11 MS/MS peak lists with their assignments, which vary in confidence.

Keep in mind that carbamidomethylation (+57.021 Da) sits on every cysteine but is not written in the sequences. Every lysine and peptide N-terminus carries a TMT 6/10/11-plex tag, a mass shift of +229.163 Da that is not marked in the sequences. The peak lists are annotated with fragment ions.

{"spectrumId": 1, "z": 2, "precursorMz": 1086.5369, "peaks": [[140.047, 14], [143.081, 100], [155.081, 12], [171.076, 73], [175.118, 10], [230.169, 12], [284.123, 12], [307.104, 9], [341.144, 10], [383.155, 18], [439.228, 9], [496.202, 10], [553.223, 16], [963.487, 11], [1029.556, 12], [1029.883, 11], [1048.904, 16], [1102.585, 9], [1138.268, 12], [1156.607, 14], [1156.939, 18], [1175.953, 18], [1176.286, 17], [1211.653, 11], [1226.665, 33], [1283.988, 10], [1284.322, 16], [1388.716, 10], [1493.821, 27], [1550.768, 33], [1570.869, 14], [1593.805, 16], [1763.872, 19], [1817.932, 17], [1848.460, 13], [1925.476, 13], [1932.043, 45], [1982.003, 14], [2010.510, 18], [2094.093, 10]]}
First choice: not identified
Observed mass: 2171.059 Da

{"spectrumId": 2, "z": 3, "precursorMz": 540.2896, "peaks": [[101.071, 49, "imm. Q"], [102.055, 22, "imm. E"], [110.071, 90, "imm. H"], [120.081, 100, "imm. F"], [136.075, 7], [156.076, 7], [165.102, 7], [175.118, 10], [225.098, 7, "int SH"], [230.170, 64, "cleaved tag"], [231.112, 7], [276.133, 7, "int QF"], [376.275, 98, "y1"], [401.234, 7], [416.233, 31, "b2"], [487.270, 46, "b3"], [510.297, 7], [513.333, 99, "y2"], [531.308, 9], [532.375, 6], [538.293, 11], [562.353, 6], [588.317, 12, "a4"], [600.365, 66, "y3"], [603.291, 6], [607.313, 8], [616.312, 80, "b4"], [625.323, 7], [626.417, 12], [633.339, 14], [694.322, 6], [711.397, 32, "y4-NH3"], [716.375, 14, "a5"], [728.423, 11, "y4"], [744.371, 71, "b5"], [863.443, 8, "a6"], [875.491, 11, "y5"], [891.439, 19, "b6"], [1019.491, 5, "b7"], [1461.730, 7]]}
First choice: ADAEQFQSHK, 98%
Precursor mass error: -2.9 ppm | Backbone bonds with an ion: 8 of 9 | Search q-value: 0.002 | Observed mass: 1617.847 Da

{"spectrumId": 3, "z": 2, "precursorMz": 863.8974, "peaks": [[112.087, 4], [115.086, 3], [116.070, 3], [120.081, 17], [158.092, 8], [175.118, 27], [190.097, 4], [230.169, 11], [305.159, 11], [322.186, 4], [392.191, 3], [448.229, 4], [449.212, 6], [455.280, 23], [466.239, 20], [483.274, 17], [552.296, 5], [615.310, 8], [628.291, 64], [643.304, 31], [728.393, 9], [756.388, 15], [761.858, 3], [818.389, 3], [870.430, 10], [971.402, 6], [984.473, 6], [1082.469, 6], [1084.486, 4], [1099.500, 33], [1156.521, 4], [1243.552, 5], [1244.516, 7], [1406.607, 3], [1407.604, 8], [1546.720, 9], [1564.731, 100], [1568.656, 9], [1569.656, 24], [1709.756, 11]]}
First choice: not identified
Observed mass: 1725.780 Da

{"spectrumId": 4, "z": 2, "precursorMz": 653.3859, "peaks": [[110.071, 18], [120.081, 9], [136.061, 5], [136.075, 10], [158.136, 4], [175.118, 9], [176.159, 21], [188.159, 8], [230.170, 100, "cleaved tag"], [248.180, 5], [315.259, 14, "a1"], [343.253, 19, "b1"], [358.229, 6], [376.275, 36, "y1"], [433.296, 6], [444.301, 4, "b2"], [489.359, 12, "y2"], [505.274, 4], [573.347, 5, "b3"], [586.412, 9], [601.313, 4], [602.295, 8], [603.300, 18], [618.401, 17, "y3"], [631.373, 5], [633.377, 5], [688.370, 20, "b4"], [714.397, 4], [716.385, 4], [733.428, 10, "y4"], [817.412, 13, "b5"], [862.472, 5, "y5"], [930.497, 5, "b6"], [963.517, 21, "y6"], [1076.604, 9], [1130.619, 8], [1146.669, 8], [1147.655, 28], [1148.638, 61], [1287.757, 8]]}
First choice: ITEDELK, 80%; LTEDEIK, 15%
These differ only by I and L, which have the same mass.
Observed mass: 1304.757 Da

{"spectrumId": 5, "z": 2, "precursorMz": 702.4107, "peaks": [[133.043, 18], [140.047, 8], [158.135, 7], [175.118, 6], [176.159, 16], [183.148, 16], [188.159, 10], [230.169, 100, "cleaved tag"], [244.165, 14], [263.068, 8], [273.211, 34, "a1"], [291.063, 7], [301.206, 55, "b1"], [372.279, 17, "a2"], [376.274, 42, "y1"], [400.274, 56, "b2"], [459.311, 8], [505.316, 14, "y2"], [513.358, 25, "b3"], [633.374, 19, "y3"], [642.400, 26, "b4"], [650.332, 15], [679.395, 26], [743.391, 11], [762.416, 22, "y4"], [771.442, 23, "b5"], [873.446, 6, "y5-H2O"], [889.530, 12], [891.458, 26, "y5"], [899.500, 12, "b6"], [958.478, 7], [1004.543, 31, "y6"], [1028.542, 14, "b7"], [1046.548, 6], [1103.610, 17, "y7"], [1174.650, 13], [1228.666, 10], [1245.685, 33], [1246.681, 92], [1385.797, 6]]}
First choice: AVIEEQEK, 98%
Precursor mass error: -0.4 ppm | Backbone bonds with an ion: 7 of 7 | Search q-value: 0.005 | Observed mass: 1402.807 Da

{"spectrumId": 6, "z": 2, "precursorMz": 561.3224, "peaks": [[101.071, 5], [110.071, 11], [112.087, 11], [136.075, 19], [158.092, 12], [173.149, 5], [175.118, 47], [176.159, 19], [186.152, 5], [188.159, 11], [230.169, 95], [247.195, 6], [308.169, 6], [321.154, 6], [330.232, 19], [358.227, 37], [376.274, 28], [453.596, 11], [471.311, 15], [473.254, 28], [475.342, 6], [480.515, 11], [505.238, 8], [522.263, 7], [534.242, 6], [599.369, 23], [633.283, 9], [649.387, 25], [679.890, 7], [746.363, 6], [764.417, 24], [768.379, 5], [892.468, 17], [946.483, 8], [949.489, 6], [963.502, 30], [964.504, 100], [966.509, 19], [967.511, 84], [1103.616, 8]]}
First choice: no confident match
Observed mass: 1120.630 Da

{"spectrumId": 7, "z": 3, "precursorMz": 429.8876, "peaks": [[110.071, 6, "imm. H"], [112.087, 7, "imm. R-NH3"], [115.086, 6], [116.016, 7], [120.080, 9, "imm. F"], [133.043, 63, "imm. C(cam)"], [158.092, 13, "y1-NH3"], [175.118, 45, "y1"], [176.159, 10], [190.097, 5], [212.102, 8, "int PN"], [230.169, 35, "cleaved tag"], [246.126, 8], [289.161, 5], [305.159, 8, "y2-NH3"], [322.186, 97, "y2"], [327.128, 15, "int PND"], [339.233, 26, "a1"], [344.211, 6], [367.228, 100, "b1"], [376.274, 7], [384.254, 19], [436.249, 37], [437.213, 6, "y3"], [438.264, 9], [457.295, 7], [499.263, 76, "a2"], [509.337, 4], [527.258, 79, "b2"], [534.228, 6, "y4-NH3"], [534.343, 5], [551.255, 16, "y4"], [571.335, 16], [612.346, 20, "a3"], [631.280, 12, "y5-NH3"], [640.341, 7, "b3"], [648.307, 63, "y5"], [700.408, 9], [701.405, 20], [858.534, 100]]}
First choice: HCLPNDFR, 99%
Precursor mass error: +1.3 ppm | Backbone bonds with an ion: 7 of 7 | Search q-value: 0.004 | Observed mass: 1286.641 Da

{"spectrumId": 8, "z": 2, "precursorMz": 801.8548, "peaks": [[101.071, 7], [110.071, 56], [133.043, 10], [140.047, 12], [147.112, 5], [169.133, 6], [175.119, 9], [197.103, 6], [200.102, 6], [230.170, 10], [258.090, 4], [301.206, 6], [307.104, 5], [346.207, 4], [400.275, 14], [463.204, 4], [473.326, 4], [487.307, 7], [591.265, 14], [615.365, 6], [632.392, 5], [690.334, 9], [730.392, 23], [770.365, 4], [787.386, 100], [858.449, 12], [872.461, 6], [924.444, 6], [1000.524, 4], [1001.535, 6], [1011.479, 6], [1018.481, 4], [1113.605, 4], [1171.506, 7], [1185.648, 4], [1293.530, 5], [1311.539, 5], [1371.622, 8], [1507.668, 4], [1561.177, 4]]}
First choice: unassigned
Observed mass: 1601.695 Da

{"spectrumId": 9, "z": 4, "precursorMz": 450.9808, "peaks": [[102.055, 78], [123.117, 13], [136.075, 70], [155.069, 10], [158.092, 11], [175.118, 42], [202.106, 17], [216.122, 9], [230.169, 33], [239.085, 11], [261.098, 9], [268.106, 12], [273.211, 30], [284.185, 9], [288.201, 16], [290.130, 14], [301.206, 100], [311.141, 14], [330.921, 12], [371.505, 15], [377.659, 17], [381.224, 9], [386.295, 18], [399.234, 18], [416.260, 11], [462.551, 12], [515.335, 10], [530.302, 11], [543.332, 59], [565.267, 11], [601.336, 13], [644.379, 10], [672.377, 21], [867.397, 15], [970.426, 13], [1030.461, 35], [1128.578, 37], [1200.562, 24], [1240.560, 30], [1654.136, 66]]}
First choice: not identified
Observed mass: 1799.894 Da

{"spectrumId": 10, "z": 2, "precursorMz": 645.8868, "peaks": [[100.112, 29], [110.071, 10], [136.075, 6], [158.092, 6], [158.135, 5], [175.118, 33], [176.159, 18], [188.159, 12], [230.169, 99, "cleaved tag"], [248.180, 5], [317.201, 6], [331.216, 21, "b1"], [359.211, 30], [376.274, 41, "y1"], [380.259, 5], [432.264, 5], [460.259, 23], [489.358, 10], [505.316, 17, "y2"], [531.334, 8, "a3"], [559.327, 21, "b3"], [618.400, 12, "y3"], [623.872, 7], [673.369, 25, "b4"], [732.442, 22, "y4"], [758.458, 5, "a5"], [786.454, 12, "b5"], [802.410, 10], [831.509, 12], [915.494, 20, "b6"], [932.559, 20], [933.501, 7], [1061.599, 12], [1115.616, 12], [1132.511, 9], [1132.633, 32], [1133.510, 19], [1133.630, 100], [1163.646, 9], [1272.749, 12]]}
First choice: TLDNIEK, 45%; SEINELK, 35%
More than one sequence is compatible with the scan.
Observed mass: 1289.759 Da

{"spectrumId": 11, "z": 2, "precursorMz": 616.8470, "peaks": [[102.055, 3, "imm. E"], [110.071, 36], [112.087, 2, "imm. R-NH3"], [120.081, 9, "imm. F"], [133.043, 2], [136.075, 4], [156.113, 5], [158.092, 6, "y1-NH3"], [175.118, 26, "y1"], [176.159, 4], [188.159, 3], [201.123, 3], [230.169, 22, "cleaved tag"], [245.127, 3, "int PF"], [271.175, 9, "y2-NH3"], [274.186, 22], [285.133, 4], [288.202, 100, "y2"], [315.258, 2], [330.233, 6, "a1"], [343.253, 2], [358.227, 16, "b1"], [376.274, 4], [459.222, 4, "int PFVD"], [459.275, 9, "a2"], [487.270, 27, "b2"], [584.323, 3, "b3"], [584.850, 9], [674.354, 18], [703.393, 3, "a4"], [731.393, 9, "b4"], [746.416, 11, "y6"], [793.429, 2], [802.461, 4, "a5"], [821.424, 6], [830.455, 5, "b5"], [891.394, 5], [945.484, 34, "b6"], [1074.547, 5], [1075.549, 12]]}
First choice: QEPFVDLR, 95%
Precursor mass error: +2.5 ppm | Backbone bonds with an ion: 7 of 7 | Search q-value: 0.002 | Observed mass: 1231.679 Da

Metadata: Derived from Nematostella vectensis. Proteolysis was carried out with trypsin. Run on Q Exactive.